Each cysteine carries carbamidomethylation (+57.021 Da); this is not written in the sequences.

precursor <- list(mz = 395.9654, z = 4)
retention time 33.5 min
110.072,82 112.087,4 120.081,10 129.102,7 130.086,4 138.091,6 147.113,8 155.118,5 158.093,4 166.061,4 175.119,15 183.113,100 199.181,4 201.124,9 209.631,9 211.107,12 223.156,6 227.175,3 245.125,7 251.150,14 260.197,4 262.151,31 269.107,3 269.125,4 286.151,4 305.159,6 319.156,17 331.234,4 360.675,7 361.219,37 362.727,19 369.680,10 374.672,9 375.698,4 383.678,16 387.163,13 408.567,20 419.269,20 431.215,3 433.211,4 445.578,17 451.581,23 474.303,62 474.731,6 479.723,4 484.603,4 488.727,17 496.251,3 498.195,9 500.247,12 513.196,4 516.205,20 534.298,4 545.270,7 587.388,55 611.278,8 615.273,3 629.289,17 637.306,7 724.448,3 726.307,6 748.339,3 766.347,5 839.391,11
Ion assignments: 175.119 y1 +R, 262.151 y2 +S, 361.219 y3 +V, 474.303 y4 +L, 587.388 y5 +L, 724.448 y6 +H, 362.727 y6²⁺, 419.269 y7²⁺ +L, 534.298 y9²⁺ +DD, 408.567 y10³⁺ +R, 451.581 y11³⁺ +E, 484.603 y12³⁺ +V, 629.289 b5, 158.093 y1-NH3, 245.125 y2-NH3, 211.107 b2-H2O, 496.251 b4-H2O, 611.278 b5-H2O, 726.307 b6-H2O, 839.391 b7-H2O, 488.727 b8-H2O²⁺, 545.270 b9-H2O²⁺, 201.124 a2, 199.181 internal LL-CO, 223.156 internal LH-CO, 227.175 internal LL, 251.150 internal LH, 286.151 internal ER, 387.163 internal RDD, 500.247 internal VERD, 516.205 internal ERDD, 110.072 immonium H, 112.087 immonium R-NH3
Assignment: EVERDDLHLLVSR
Match confidence: very high, 99%
Modified residues: none
Error: +0.4 ppm
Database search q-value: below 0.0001
Source protein: Flp pilus assembly ATPase (cpaE2, Q0K4T7)
Protein positions: 306-318
Species: Cupriavidus necator
Residues the ladder does not order: none

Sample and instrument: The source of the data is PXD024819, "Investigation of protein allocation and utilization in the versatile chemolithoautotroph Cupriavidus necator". The sample originates from Cupriavidus necator H16. Sample details: strain: H16 (DSM 428); genome: GCA_000009285.2; material: whole cells; setting: chemostat steady state; medium: minimal medium, ammonium limitation (fructose carbon source); dilution rate: 0.20 per hour. Digestion protease: trypsin. Acquisition details: instrument Q Exactive HF, fragmentation HCD.